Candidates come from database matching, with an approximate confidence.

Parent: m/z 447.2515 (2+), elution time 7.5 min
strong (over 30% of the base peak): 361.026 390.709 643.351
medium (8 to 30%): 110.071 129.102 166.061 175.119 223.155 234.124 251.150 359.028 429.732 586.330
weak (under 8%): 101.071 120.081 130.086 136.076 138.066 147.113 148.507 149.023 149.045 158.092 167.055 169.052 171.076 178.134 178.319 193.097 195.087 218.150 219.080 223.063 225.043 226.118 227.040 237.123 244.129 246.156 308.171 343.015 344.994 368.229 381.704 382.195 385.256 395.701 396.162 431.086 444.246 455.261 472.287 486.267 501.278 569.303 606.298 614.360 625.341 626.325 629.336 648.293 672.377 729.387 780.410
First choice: IHGNSPIR
Reliability: 75%
Alternative assignments: IHGNSPLR - 25%
These differ only by I and L, which have the same mass.
Precursor neutral mass: 892.488 Da
Explained peaks under the best match: 110.071 imm H, 158.092 y1-NH3, 175.119 y1, 195.087 int. HG, 223.155 a2, 251.150 b2, 308.171 b3, 368.229 y3-NH3, 381.704 y7-H2O²⁺, 382.195 y7-NH3²⁺, 385.256 y3, 390.709 y7²⁺, 396.162 int. HGNS, 455.261 y4-NH3, 472.287 y4, 569.303 y5-NH3, 586.330 y5, 606.298 b6, 625.341 y6-H2O, 626.325 y6-NH3, 643.351 y6, 780.410 y7

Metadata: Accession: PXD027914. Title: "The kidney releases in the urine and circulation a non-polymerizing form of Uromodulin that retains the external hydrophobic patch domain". Immunoprecipitation with anti-THP+EHP antibody; urea denaturation, TCEP reduction, chloroacetamide alkylation, PNGase F deglycosylation, trypsin/LysC or chymotrypsin digestion, C18 cleanup; Orbitrap Fusion Lumos (CID or EThcD) or Exploris 480 with FAIMS. The sample: organism: Homo sapiens; method: Orbitrap Fusion Lumos, trypsin digest, EThcD. Proteolysis: trypsin. Precursors were fragmented using HCD.